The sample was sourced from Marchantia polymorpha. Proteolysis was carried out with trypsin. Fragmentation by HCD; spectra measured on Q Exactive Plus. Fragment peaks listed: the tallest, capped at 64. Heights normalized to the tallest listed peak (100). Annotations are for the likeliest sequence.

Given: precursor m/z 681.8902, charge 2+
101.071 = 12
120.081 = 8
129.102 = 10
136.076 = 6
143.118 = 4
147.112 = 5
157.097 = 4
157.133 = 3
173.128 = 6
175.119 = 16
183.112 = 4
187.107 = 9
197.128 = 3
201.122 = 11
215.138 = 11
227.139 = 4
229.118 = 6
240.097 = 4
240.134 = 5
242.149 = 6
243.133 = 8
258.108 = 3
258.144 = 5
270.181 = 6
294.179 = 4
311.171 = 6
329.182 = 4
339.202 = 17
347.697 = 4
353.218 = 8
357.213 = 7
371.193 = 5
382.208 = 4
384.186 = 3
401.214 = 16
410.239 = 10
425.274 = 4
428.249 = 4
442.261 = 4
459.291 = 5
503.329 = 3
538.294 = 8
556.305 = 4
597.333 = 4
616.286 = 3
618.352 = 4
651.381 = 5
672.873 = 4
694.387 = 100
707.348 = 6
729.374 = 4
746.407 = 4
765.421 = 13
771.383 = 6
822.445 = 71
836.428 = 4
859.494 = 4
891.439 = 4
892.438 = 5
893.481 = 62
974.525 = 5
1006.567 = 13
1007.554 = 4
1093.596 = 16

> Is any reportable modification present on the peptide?
No, nothing to report.

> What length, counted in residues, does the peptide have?
14 residues.

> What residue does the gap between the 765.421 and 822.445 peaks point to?
The difference is 57.024, which corresponds to glycine (G), residue mass 57.021.

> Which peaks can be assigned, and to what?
[(129.102, "a2+"), (157.097, "b2+"), (173.128, "internal LS-CO"), (175.119, "y1+"), (183.112, "internal LS-H2O"), (197.128, "internal PV"), (201.122, "internal LS"), (240.134, "internal GLS-H2O"), (242.149, "internal LAG"), (258.144, "internal GLS"), (270.181, "b3+"), (294.179, "internal PPV"), (329.182, "internal SLAG"), (339.202, "b4-H2O+"), (357.213, "b4+"), (384.186, "y3-NH3+"), (401.214, "y3+"), (538.294, "y11-H2O++"), (597.333, "y5+"), (651.381, "b8-H2O+"), (694.387, "y6+"), (765.421, "y7+"), (822.445, "y8+"), (893.481, "y9+"), (1006.567, "y10+"), (1093.596, "y11+")]

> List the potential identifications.
VGLSLAGAPPVPER - firm, 99%

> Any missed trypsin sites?
None present.

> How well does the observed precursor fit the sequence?
Calc. m/z 681.8906, error -0.6 ppm.